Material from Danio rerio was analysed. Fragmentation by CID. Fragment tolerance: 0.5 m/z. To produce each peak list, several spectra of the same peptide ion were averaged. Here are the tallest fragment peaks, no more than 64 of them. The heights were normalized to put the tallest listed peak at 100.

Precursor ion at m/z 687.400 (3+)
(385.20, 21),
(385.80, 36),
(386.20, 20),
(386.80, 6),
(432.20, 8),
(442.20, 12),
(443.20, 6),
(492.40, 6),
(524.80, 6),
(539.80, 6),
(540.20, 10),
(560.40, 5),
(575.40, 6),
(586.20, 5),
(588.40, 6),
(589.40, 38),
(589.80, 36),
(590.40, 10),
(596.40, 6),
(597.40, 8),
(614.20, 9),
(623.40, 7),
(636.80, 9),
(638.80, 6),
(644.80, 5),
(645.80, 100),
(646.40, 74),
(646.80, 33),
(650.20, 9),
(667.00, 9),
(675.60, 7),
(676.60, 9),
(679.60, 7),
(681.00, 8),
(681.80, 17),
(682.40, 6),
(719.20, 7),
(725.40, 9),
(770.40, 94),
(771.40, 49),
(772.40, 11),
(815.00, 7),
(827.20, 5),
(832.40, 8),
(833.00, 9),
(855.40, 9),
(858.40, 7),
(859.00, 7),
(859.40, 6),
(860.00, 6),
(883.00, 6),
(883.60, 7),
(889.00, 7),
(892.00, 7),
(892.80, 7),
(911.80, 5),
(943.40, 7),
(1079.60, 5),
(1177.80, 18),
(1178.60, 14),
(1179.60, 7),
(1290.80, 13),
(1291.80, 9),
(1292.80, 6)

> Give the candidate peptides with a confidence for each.
GLILLTDHSQVIPLQSGLR
Assignment confidence: very high
Competing matches: none

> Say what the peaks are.
560.40 is y5+; 770.40 is y7+; 385.80 is y7++; 883.60 is y8+; 442.20 is y8++; 725.40 is y13++; 889.00 is y16++; 540.20 is b10++; 1177.80 is b11+; 589.40 is b11++; 1290.80 is b12+; 645.80 is b12++; 815.00 is b15++; 681.80 is precursor-H2O+++; 771.40 is y7+ isotope; 1291.80 is b12+ isotope

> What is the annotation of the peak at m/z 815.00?
m/z 815.00 corresponds to b15++, i.e. the first 15 residues (GLILLTDHSQVIPLQ), charge 2+.

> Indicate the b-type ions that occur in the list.
b10, b11, b12 and b15.

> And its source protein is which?
Microsomal triglyceride transfer protein large subunit (mttp, A0A0R4IVV0), residues 728 to 746.